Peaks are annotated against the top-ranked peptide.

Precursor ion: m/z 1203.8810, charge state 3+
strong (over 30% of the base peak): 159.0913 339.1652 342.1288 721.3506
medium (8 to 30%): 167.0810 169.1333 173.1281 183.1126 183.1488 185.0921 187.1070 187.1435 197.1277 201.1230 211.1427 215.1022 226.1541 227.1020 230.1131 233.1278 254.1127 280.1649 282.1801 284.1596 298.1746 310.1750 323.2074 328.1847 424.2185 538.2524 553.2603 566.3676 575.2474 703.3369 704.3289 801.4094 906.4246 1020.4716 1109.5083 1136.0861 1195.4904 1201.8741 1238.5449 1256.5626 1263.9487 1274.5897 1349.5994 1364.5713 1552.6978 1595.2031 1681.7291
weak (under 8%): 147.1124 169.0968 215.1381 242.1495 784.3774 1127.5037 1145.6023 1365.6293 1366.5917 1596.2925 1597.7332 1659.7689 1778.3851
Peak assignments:
147.11,y1 +K
310.18,y2 +Y
424.22,y3 +N
553.26,y4 +E
721.35,y6 +PA
906.42,y8 +GQ
1020.47,y9 +N
1238.54,y10 +W(diox)
1366.59,y11 +Q
1552.70,y12 +W
1681.73,y13 +E
187.11,b2 +VS
1127.50,b10
1274.59,b11 +F
703.34,y6-H2O
704.33,y6-NH3
1364.57,y22-NH3(2+)
169.10,b2-H2O
282.18,b3-H2O
1109.51,b10-H2O
1256.56,b11-H2O
173.13,SL-CO internal
183.11,SL-H2O internal
187.14,LT-CO internal
197.13,LT-H2O internal
201.12,SL internal
215.14,LT internal
227.10,PE internal
342.13,PED internal
575.25,PAENY internal
159.09,immonium W
Candidates, best first:
1. VSLTCM(ox)ITDFFPEDITVEWQW(diox)NGQPAENYK: 40%
Observed mass: 3608.621 Da

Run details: The sample was taken from Rattus norvegicus. Sample conditions: material: beta cell line (insulinoma cells); extract: anti-FLAG co-immunoprecipitate, on-bead tryptic digest. The proteins were cleaved with trypsin. Instrument: Q Exactive, HCD.